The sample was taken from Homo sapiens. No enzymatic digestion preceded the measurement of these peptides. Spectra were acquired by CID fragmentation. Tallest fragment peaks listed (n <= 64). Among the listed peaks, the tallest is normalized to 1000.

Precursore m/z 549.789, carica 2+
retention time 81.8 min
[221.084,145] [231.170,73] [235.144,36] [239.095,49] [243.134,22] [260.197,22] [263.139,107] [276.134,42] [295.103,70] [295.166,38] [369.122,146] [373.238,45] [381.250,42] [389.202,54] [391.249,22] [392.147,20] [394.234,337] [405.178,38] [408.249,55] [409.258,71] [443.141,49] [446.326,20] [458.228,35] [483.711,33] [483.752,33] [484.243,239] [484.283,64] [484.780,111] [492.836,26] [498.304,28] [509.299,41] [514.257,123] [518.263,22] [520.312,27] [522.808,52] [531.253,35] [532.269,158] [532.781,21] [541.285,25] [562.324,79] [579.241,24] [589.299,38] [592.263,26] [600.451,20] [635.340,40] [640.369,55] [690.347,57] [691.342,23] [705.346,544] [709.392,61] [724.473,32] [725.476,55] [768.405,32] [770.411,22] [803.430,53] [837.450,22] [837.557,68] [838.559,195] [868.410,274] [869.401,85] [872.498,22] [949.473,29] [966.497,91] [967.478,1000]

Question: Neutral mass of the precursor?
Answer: It is 1097.563 Da, since (m/z − 1.00728) × 2 gives that value.

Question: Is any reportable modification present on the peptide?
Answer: No.

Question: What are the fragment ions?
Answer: 231.170: y2; 394.234: y3; 263.139: b2; 592.263: b5; 705.346: b6; 868.410: b7; 967.478: b8; 949.473: b8-H2O; 235.144: a2

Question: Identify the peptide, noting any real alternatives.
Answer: VYVDDIYVI, probability 99%
Another precursor seems to contribute: FLQEATLYL, 2+, precursor 549.30. Ions: 295.166: y2; 408.249: y3; 509.299: y4; 518.263: b4; 589.299: b5; 690.347: b6; 803.430: b7; 966.497: b8